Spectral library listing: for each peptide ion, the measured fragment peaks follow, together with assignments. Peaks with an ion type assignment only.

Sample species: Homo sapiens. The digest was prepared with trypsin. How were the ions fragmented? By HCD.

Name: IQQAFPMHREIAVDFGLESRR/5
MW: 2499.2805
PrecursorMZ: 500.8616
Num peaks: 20
120.081 56 imm(F)
175.118 14 y1
209.629 15 y3^2
225.122 9 b2-17
242.149 15 b2
359.202 7 y6^2
370.207 6 b3
424.221 6 b4-17
432.736 100 y7^2
441.244 6 b4
490.249 11 y8^2
530.266 8 y4-17
562.298 19 y14^3
575.301 6 y10^2
605.979 12 y15^3
638.329 54 y16^3
687.355 10 y17^3
687.686 14 y17^3 13C
700.370 8 y6-17
711.032 8 y18^3
Chance of being right: 0.99

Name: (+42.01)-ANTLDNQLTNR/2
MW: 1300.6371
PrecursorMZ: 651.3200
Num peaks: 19
101.071 13 imm(Q)
175.119 30 y1
187.144 16 int. TL-28
210.087 19 b2-18
215.139 11 int. TL
216.099 14 int. NT
228.098 38 b2
242.150 15 int. QL
289.161 13 y2
311.135 31 b3-18
329.146 21 b3
390.209 39 y3
503.294 28 y4
631.357 15 y5
745.395 48 y6
843.397 17 y7-17
860.422 100 y7
973.508 49 y8
1074.551 35 y9
Chance of being right: 0.90